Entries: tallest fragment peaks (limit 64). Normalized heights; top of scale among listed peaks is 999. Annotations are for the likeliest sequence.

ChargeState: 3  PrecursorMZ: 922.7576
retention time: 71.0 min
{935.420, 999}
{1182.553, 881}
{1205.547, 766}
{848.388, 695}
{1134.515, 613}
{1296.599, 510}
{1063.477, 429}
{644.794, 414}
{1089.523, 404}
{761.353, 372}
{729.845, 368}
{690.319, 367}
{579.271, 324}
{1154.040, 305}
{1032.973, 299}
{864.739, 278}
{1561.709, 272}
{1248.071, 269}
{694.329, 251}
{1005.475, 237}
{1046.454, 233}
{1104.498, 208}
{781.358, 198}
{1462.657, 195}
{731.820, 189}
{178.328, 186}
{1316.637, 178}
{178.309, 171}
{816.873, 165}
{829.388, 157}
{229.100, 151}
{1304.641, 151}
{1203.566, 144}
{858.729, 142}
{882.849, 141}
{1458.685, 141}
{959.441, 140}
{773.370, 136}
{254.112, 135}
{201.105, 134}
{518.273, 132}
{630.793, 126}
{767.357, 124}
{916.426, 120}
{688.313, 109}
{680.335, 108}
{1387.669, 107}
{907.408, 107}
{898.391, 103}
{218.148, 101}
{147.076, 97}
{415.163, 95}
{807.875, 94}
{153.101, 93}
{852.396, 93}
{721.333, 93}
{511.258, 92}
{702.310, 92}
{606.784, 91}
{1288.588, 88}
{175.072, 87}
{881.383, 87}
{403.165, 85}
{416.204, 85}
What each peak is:
  147.076 a2
  175.072 b2
  201.105 int. PM-CO
  218.148 y2
  229.100 int. PM
  254.112 b3-H2O
  403.165 b4
  415.163 int. PMGE
  518.273 y4
  690.319 y6
  702.310 b7
  731.820 b13 2+
  761.353 y7
  781.358 b14 2+
  807.875 b15-H2O 2+
  816.873 b15 2+
  848.388 y8
  852.396 b16 2+
  864.739 y24 3+
  881.383 y17 2+
  907.408 b17-H2O 2+
  916.426 b17 2+
  935.420 y9
  959.441 y18 2+
  1005.475 b9
  1032.973 y19 2+
  1046.454 y10-NH3
  1063.477 y10
  1089.523 y20 2+
  1134.515 y11
  1154.040 y21 2+
  1182.553 y22 2+
  1205.547 y12
  1248.071 y23 2+
  1296.599 y24 2+
  1462.657 b13
  1561.709 b14
Best hit: SSPMGELFRPDNMVAAQSSAGN[Deamidated]NWAK
Probability correct: 0.95
Mods: deamidation on N22 | Molecular formula: C117H180N34O40S2 | Precursor error: -1.0 ppm | Explained intensity: 71% | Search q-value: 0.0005 | Neutral mass: 2765.251 Da

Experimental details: Organisms in this study: Yarrowia lipolytica and Rhodotorula toruloides. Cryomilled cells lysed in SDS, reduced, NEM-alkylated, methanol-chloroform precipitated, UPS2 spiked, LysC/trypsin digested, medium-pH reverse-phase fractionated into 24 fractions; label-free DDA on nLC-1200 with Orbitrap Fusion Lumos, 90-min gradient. Cleavage enzyme: trypsin. Peptide fragmentation: HCD.